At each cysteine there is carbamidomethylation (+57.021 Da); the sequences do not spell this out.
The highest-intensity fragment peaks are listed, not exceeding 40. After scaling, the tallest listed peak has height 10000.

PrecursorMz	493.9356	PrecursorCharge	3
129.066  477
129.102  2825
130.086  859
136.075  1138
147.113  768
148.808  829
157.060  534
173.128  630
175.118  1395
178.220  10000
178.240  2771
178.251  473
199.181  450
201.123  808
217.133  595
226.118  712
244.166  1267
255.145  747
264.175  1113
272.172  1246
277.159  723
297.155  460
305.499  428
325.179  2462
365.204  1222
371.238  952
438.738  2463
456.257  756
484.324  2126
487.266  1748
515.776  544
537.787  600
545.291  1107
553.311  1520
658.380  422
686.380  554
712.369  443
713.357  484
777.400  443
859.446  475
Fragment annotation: b2 at 129.066, y1 at 175.118, y2-17 at 255.145, y2 at 272.172, y5^2 at 277.159, y4 at 456.257, y5 at 553.311, b8 at 712.369
Interpretation: GASPQAISSKPPSPR (prob. 0.90)
PTMs: none; Precursor mass error: +0.6 ppm; Bonds covered: 6 of 14; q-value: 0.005

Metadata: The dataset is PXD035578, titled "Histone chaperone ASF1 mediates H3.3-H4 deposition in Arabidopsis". The biological source of the sample is Arabidopsis thaliana. Conditions of this sample: strain: Col-0; method: IP-MS, 140 min gradient, Orbitrap. The protease used was trypsin. Fragmented using HCD.